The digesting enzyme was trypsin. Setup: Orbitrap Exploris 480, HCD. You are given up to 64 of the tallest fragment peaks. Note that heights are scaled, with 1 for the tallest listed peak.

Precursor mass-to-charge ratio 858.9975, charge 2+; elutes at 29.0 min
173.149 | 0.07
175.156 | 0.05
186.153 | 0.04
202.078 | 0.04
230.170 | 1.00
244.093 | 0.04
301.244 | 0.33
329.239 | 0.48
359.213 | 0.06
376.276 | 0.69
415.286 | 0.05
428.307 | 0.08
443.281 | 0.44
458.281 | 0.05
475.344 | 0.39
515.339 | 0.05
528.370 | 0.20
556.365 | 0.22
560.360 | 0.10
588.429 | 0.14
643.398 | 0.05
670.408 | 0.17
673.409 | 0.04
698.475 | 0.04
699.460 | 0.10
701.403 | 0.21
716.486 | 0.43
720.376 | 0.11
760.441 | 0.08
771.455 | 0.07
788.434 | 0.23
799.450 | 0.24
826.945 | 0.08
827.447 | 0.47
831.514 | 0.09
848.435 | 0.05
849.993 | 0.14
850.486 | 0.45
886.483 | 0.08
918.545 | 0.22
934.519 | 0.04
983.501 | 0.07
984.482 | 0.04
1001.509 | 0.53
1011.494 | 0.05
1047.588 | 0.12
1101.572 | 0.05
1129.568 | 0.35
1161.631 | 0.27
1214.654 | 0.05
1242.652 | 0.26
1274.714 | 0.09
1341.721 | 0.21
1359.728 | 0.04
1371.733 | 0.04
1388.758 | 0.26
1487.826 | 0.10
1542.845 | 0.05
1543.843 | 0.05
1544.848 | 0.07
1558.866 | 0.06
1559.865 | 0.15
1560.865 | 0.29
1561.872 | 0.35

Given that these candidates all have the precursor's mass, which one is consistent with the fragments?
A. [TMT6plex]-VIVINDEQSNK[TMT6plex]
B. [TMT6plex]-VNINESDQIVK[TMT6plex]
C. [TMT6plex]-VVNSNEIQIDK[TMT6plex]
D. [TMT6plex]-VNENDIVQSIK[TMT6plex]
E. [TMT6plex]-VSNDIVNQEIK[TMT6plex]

B, i.e. [TMT6plex]-VNINESDQIVK[TMT6plex]. Series b and y, matched ions: 4 for A, 20 for B, 5 for C, 6 for D and 4 for E.

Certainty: 0.99
Peak annotations:
- 230.170: tag ion
- 376.276: y1
- 1001.509: b7
- 329.239: b1
- 850.486: precursor-NH3++
- 443.281: b2
- 716.486: y4
- 475.344: y2
- 1129.568: b8
- 301.244: a1
- 1161.631: y8
- 1242.652: b9
- 1388.758: y10
- 799.450: b5
- 556.365: b3
- 918.545: y6
- 1341.721: b10
- 528.370: a3
- 670.408: b4
- 588.429: y3
- 849.993: precursor-H2O++
- 1047.588: y7
- 699.460: y4-NH3
- 831.514: y5
- 1274.714: y9
- 886.483: b6
- 983.501: b7-H2O
- 771.455: a5
- 1101.572: a8
- 1214.654: a9
- 415.286: a2
- 984.482: b7-NH3
- 244.093: internal-NE
- 1371.733: y10-NH3
- 698.475: y4-H2O